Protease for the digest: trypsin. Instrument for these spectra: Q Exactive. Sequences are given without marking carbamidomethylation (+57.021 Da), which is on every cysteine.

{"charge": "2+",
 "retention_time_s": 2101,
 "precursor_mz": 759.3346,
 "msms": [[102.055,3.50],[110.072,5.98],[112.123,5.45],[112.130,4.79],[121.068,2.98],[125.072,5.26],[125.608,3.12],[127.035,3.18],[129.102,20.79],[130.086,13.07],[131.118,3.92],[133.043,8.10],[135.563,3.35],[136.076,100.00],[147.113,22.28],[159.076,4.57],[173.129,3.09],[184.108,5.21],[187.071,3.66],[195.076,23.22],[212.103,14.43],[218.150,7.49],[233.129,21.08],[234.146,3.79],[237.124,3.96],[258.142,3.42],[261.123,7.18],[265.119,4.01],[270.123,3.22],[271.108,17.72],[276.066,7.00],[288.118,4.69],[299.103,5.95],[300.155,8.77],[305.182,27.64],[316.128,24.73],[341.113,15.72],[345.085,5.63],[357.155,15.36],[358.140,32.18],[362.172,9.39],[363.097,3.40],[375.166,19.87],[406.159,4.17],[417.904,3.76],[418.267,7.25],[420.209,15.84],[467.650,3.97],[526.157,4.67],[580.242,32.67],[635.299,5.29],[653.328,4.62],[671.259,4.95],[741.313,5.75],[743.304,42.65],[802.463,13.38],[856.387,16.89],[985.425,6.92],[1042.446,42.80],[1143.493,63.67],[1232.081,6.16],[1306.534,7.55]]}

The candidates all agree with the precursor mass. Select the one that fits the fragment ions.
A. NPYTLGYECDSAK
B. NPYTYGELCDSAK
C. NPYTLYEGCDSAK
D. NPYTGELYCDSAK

NPYTGELYCDSAK, listed as D. Count of matched b and y ions: 9 for A, 9 for B, 9 for C and 12 for D.

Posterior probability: 99%
Ion assignments: 136.076 Imm-Y, 1143.493 y10, 1042.446 y9, 743.304 y6, 580.242 y5, 358.140 b3-NH3, 305.182 y3, 195.076 b2-NH3, 147.113 y1, 233.129 internal PY-CO, 129.102 y1-H2O, 375.166 b3, 856.387 y7, 420.209 y4, 357.155 b3-H2O, 212.103 b2, 130.086 y1-NH3, 362.172 internal PYT, 300.155 internal GEL, 133.043 Imm-C(cam), 218.150 y2, 261.123 internal PY, 276.066 internal CD, 985.425 y8, 345.085 internal CDS-H2O, 184.108 a2, 288.118 internal TGE, 526.157 internal YCDS, 159.076 internal TG, 265.119 internal YT, 237.124 internal YT-CO, 187.071 internal GE, 102.055 Imm-E, 363.097 internal CDS